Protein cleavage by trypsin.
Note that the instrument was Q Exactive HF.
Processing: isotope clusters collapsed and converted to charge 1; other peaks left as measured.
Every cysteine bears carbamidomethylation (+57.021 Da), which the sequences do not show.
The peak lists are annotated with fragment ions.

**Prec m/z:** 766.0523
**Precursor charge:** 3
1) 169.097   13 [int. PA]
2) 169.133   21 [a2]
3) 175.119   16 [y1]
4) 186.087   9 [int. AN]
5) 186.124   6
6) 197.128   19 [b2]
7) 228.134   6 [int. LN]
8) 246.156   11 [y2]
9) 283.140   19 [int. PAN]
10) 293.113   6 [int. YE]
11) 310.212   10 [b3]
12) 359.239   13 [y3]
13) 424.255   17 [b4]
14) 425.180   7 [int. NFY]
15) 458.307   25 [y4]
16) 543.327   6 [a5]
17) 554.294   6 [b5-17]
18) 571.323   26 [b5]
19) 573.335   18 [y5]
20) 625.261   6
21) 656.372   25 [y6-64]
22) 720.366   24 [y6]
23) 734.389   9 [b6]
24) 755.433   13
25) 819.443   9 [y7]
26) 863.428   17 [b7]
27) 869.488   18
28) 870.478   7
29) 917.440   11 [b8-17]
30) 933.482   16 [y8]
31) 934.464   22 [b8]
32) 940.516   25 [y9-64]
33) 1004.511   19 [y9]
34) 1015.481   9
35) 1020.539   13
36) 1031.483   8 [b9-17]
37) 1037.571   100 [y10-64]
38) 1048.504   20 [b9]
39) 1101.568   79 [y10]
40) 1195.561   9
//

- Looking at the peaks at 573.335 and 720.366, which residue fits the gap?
  For a gap of 147.031, the match is methionine (M) with oxidation, with residue mass 147.035.

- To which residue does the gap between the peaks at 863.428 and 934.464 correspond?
  Between the peaks lies a gap of 71.036, matching alanine (A), for which the residue mass is 71.037.

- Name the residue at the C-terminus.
  That is arginine (R).

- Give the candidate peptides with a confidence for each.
  PVLNFYEANFPANVM[Oxidation]DVIAR
Probability: 99%

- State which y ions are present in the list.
  y1, y2, y3, y4, y5, y6, y7, y8, y9 and y10.

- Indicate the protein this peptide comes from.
  Probable ATP-dependent RNA helicase DDX5 (DDX5, P17844), residues 92 to 111.

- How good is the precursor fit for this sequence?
  Against the calculated m/z of 766.0525, the error is -0.3 ppm.

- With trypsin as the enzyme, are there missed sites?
  Missed cleavages: none.